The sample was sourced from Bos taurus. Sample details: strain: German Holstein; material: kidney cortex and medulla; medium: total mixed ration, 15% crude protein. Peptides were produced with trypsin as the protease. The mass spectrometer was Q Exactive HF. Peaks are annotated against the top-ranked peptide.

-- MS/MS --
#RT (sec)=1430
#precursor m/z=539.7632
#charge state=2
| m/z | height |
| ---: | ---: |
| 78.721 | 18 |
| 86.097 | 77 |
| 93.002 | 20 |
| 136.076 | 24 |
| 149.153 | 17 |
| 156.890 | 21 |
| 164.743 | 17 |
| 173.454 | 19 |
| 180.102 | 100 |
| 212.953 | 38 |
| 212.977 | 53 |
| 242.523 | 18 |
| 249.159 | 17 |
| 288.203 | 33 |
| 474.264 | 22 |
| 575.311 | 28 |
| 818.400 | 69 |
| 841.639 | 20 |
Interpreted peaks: 86.097 -> L/I immonium | 288.203 -> y2 | 474.264 -> y4 | 575.311 -> y5 | 818.400 -> y7
ID: LM[Oxidation]DQTGEIR
Posterior probability: 70%
Competing matches: LM[Oxidation]DQTGELR (25%)